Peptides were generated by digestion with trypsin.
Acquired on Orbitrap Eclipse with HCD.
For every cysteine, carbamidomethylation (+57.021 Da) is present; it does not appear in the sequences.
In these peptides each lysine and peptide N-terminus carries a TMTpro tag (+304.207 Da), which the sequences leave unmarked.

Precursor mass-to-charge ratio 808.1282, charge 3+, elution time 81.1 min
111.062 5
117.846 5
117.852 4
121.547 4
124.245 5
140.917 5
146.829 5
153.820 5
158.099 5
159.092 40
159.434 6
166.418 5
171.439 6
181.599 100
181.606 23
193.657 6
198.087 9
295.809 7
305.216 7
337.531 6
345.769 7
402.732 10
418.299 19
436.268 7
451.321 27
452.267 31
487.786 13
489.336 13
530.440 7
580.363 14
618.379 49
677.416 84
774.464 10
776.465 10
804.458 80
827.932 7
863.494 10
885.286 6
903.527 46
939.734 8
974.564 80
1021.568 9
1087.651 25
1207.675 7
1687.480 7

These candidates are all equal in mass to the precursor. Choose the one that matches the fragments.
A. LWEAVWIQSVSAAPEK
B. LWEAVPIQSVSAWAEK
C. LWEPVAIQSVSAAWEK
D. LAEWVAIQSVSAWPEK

D, peptide LAEWVAIQSVSAWPEK.

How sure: firm, 99%
Fragment annotation: 159.09 = Imm-W; 305.22 = whole tag; 418.30 = b1; 451.32 = y1; 489.34 = b2; 580.36 = y2; 618.38 = b3; 677.42 = y3; 776.47 = a4; 804.46 = b4; 863.49 = y4; 903.53 = b5; 974.56 = b6; 1021.57 = y6; 1087.65 = b7; 1207.68 = y8